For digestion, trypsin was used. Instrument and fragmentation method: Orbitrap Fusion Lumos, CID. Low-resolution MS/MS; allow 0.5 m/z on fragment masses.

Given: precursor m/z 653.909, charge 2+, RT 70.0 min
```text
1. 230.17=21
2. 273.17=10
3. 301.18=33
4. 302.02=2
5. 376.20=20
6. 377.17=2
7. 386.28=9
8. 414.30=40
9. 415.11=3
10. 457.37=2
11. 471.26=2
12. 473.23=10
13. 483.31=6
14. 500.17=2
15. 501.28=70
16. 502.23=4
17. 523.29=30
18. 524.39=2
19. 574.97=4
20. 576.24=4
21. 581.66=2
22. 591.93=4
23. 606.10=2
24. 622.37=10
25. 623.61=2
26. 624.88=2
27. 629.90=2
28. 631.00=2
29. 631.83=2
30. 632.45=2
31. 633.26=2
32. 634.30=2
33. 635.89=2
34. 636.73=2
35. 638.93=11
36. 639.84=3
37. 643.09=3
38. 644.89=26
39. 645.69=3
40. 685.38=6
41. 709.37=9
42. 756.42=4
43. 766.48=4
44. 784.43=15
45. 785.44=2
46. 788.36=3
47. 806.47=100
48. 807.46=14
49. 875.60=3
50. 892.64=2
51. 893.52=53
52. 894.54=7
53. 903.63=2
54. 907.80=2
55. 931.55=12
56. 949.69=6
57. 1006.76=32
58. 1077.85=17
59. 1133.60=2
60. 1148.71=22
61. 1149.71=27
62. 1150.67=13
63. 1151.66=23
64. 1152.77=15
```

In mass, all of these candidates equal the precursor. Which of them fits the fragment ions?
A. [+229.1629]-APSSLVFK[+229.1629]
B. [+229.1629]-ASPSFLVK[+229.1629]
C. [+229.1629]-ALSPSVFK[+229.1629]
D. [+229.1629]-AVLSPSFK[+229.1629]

C: [+229.1629]-ALSPSVFK[+229.1629]. Ion types: b and y; matched: 8 for A, 4 for B, 13 for C and 7 for D.

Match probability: 99%
Annotation:
273.17 a1
301.18 b1
376.20 y1
377.17 y1 M+1
386.28 a2
414.30 b2
415.11 b2 M+1
473.23 a3
483.31 b3-H2O
501.28 b3
502.23 b3 M+1
523.29 y2
524.39 y2 M+1
622.37 y3
644.89 precursor-H2O^2
685.38 b5
709.37 y4
756.42 a6
766.48 b6-H2O
784.43 b6
785.44 b6 M+1
788.36 y5-H2O
806.47 y5
807.46 y5 M+1
875.60 y6-H2O
893.52 y6
894.54 y6 M+1
931.55 b7
1006.76 y7